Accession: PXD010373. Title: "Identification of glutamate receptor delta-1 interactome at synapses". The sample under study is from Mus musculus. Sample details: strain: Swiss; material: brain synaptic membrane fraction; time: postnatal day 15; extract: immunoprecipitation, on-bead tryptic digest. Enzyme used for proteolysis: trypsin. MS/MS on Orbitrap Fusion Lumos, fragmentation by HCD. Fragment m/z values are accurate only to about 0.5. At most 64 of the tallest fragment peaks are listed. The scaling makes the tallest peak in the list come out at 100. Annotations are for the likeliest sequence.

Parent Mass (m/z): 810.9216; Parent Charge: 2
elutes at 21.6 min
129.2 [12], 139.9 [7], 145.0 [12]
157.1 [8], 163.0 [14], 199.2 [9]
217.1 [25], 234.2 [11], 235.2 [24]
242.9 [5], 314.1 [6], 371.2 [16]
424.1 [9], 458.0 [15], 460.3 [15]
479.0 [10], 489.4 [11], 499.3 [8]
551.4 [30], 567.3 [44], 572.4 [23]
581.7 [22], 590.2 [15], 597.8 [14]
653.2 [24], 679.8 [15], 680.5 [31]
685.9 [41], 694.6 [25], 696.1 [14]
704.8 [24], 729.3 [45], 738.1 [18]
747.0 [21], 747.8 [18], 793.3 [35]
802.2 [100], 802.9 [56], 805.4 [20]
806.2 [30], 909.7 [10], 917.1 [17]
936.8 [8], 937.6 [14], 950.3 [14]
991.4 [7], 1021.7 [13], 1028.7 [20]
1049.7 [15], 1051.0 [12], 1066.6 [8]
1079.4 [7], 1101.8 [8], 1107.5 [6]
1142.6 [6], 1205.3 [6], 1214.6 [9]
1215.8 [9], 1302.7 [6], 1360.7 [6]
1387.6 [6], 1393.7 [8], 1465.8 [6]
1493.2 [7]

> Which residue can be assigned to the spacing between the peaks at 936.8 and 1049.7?
Taking the difference yields 112.9, in agreement with leucine or isoleucine (L/I), residue mass 113.1.

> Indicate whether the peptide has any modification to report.
No.

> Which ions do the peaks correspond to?
234.2 (y2), 371.2 (y3), 572.4 (y6), 1142.6 (y11), 1393.7 (y13), 936.8 (b8), 1049.7 (b9), 1387.6 (b13), 694.6 (b13^2), 738.1 (b14^2), 217.1 (y2-17), 805.4 (b7-18), 314.1 (a3), 129.2 (a1 or y1-18), 479.0 (y10^2 or b4), 802.2 (p-18^2)

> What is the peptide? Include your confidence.
RANHWSAIIGGSHSK [confident, 99%]

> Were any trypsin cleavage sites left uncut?
Cleavage was missed after R1, for a total of 1.

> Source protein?
Spondin-1 (Spon1, Q8VCC9), residues 227 to 241 (shared; other genes: 1).

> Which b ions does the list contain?
b8, b9, b13 and b14.